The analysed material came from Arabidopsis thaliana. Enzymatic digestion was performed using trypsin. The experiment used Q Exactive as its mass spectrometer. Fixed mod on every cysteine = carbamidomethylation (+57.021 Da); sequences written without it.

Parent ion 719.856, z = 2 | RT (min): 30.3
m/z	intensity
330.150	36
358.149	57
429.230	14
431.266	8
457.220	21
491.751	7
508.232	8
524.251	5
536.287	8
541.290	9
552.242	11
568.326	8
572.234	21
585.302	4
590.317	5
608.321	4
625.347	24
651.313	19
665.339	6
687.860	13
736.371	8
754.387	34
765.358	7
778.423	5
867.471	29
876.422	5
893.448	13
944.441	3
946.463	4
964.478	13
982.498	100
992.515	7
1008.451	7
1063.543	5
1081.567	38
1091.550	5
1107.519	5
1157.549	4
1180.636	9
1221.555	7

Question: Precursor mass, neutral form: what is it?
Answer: Mass (neutral) 1437.697 Da, computed as (m/z − 1.00728) × 2.

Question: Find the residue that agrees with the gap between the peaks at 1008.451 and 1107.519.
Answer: A gap of 99.068 fits valine (V), residue mass 99.068.

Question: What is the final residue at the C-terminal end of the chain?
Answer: Residue: alanine (A).

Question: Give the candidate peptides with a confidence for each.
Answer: (pyro)-QM(ox)VVDIEGHVNKA
Assignment confidence: firm

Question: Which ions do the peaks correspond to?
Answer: y9 = 982.498, b3 = 358.149, y10 = 1081.567, a3 = 330.150, y7 = 754.387, y8 = 867.471, y6 = 625.347, b5 = 572.234, b4 = 457.220, precursor-CH4SO++ = 687.860, y9-H2O = 964.478, y11 = 1180.636, y10++ = 541.290, y7-H2O = 736.371, y5 = 568.326, y4 = 431.266, b11 = 1221.555, b9 = 1008.451, y9++ = 491.751, b10 = 1107.519, y10-H2O = 1063.543, y6-NH3 = 608.321

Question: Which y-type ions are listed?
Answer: y4, y5, y6, y7, y8, y9, y10 and y11.

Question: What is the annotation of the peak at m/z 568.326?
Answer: The peak at m/z 568.326 is y5: the last 5 residues (HVNKA), charge 1+.

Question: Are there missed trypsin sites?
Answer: 1; cleavage was missed after K12.